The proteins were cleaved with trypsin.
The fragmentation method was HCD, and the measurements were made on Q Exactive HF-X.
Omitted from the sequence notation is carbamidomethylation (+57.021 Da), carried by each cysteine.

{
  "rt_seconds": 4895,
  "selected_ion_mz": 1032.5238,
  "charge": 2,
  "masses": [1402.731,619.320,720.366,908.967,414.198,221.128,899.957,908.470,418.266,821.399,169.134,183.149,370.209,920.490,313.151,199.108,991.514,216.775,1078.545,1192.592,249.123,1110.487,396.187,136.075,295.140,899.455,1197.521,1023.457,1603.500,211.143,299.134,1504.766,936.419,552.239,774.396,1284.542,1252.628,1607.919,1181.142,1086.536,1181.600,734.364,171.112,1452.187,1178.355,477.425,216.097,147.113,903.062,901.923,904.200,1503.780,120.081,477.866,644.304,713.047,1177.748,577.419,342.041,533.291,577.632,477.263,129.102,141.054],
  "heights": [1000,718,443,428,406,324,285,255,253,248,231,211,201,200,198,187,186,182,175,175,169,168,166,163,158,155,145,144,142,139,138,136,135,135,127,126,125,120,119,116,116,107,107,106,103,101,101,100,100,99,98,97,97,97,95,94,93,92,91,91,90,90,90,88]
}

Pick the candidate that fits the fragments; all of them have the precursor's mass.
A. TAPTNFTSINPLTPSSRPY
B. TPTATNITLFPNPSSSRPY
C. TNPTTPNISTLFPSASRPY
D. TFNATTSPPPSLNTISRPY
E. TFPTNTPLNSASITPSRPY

Choice E, TFPTNTPLNSASITPSRPY.

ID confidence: 99%
Assignments: 1402.731 (y13), 619.320 (y5), 720.366 (y6), 908.967 (y17++ iso1), 414.198 (int PTNT), 221.128 (a2), 899.957 (y17-NH3++), 908.470 (y17++), 920.490 (y8), 313.151 (int PTN), 991.514 (y9), 1078.545 (y10), 1192.592 (y11), 249.123 (b2), 136.075 (Y immonium), 295.140 (int PTN-H2O), 899.455 (y17-H2O++), 1503.780 (y14), 120.081 (F immonium), 644.304 (b6-H2O)